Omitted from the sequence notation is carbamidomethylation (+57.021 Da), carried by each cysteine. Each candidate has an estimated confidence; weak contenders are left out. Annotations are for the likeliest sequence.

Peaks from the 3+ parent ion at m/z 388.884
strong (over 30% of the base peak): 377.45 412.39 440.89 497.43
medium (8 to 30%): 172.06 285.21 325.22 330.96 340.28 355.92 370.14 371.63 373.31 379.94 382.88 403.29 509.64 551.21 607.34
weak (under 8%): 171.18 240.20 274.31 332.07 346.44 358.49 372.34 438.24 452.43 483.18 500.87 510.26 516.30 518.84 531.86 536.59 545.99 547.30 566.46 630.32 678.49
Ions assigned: {"373.31": "y(3)", "355.92": "y(6) 2+", "412.39": "y(7) 2+", "440.89": "y(8) 2+", "497.43": "y(9) 2+", "370.14": "y(10) 3+", "172.06": "b(2)", "285.21": "b(3)", "509.64": "b(10) 2+", "403.29": "y(7)-H2O 2+", "325.22": "b(4)-NH3", "382.88": "precursor-H2O 3+"}
Call: GNLGIHISPEK (secure)
Mods: none
Share of listed intensity explained: 62%
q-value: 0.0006
Residues whose order the peaks leave open: H6-S8, P9-E10

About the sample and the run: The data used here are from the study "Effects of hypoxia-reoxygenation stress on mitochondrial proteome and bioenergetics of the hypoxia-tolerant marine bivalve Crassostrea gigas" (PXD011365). Species of origin: Magallana gigas. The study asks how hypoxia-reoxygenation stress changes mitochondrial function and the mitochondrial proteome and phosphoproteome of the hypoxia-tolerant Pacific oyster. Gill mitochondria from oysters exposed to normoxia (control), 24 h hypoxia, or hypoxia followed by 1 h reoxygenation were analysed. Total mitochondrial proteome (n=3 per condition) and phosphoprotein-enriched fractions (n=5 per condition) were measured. Experimental condition: material: gill mitochondria; extract: phosphoprotein-enriched mitochondrial proteins. Proteins were subjected to digestion with trypsin. The peptide ions were fragmented by CID. MS2 resolution: low (0.5 m/z tolerance).